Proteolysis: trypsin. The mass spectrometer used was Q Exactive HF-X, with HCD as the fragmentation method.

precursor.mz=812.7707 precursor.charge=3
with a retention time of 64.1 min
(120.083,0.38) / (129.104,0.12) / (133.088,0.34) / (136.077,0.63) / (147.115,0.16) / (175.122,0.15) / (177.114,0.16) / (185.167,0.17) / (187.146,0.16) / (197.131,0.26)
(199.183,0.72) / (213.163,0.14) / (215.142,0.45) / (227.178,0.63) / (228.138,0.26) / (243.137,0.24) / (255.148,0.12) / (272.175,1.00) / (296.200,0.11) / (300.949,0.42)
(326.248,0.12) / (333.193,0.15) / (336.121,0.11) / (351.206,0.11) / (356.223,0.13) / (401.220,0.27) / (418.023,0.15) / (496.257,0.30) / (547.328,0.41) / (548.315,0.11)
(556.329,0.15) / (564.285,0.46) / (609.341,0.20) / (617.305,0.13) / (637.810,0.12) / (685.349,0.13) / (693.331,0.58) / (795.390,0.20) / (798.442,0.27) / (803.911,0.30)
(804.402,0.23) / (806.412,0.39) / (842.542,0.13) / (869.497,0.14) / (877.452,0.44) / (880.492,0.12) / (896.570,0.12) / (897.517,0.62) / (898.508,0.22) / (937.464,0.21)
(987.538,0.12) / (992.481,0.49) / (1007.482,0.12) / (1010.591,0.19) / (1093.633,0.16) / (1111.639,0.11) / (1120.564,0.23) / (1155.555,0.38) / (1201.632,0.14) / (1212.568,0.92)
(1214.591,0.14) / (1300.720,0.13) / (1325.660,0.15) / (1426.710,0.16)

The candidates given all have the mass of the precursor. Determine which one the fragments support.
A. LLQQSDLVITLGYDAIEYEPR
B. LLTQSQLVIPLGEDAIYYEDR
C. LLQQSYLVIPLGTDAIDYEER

Option A.

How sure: secure, 99%
Fragment annotation:
- 272.175: y2
- 1212.568: y10
- 199.183: a2
- 227.178: b2
- 136.077: immonium Y
- 897.517: b8
- 693.331: y5
- 992.481: y8
- 564.285: y4
- 215.142: internal IT
- 877.452: y7
- 806.412: y6
- 1155.555: y9
- 401.220: y3
- 798.442: b7
- 197.131: internal IT-H2O
- 243.137: internal IE
- 1010.591: b9
- 185.167: internal LV-CO
- 187.146: internal IT-CO
- 1426.710: y12
- 1093.633: b10-H2O
- 175.122: y1
- 1325.660: y11
- 213.163: internal LV
- 685.349: b6
- 255.148: y2-NH3
- 326.248: internal LVI
- 880.492: b8-NH3
- 336.121: internal GYD
- 1111.639: b10